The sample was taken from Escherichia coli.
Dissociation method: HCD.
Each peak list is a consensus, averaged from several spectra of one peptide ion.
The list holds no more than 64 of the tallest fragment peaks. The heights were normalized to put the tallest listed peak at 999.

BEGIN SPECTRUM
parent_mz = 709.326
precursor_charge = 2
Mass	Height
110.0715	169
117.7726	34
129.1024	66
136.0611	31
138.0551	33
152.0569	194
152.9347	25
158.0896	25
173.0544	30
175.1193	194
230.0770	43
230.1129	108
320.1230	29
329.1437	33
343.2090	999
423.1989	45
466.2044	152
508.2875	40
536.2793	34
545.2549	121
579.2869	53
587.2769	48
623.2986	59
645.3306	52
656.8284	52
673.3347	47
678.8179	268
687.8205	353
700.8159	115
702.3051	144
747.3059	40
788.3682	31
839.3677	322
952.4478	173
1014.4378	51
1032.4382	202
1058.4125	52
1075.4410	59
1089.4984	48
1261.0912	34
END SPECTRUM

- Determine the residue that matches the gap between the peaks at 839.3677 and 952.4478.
  The difference is 113.0801, which corresponds to leucine or isoleucine (L/I), residue mass 113.0841.

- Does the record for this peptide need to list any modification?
  Yes, the peptide is modified: carbamylation on the N-terminus.

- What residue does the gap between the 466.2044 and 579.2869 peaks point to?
  A gap of 113.0825 fits leucine or isoleucine (L/I), residue mass 113.0841.

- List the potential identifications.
  (carb)-EGVHLHDEDPAR
Certainty: very strong
Other contenders: none close

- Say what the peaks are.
  175.1193 y1; 343.2090 y3; 587.2769 y5; 702.3051 y6; 839.3677 y7; 952.4478 y8; 1089.4984 y9; 545.2549 y9^2+; 623.2986 y11^2+; 173.0544 b1; 230.0770 b2; 329.1437 b3; 466.2044 b4; 579.2869 b5; 1075.4410 b9; 158.0896 y1-17; 700.8159 precursor-17^2+; 110.0715 imm H

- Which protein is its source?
  Mannosyl-3-phosphoglycerate phosphatase (yedP, P76329), residues 237 to 248.

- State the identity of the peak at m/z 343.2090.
  m/z 343.2090 = y3; the last 3 residues (PAR), charge 1+.

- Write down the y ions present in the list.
  y1, y3, y5, y6, y7, y8, y9 and y11.